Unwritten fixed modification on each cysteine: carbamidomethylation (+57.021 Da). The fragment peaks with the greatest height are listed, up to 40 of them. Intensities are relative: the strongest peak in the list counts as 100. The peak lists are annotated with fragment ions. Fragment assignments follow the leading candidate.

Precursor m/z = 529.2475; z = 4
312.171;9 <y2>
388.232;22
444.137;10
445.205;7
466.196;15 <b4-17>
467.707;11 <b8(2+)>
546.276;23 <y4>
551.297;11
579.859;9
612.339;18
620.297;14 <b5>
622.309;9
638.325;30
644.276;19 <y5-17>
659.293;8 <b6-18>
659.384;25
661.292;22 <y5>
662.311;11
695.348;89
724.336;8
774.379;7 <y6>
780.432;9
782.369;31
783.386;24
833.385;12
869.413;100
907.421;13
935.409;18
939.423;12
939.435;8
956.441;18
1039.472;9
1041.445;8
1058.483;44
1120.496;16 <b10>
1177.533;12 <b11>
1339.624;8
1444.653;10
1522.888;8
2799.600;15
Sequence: DRNPHGQEVSGYIDYAHR (confidence 0.90)
Modifications: none
Formula: C90H132N30O30
Monoisotopic mass: 2112.9726 Da
Matched intensity: 21%
Measured neutral mass: 2112.961 Da
Order not shown by the fragments: D1-H5, G6-E8, V9-S10, Y15-A16, H17-R18

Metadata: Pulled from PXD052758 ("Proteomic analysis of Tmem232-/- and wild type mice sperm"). Taxonomy: Mus musculus. Conditions of this sample: material: sperm from caudal epididymis; time: 8 weeks old; multiplexed genotypes: Tmem232 knockout and wild type. The protease used was trypsin. MS/MS acquired on timsTOF Pro. Charge deconvolution was applied to those fragments whose charge was readable.